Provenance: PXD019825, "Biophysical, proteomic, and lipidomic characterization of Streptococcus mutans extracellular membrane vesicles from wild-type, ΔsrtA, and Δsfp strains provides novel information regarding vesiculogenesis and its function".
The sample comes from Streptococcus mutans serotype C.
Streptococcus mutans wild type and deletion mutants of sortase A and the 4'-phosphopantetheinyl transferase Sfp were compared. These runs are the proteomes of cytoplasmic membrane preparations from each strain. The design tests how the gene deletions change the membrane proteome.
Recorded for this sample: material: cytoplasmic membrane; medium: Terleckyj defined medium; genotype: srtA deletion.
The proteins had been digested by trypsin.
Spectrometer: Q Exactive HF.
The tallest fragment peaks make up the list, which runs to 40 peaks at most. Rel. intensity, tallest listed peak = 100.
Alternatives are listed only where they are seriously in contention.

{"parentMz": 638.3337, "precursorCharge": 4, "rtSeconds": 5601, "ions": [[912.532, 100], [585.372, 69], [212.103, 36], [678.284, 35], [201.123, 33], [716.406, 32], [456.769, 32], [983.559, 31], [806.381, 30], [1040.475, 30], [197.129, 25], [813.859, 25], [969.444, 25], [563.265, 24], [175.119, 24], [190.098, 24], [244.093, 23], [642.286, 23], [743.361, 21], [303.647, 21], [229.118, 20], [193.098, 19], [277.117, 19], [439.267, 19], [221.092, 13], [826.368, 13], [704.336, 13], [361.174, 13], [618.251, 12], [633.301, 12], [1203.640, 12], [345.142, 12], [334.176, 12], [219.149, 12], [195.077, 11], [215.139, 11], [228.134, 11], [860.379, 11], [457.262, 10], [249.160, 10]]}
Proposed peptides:
* GKEGDMIEFGGLLGYAPVMPVNKK 0.90
Chemical formula: C115H184N28O33S2
Error: +1.4 ppm
Share of listed intensity explained: 37%
Bonds covered: 7 of 23
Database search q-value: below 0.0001
Species: Streptococcus mutans
Neutral mass: 2549.306 Da
Order not shown by the fragments: G1-M6, I7-E8, F9-L13, G14-Y15, P17-V18, P20-K24
Annotated peaks:
m/z 228.134: internal GGL
m/z 334.176: internal LGY
m/z 439.267: internal PVNK
m/z 456.769: y8++
m/z 585.372: y5
m/z 618.251: b6
m/z 716.406: y6
m/z 860.379: b8
m/z 912.532: y8
m/z 983.559: y9
m/z 1203.640: y11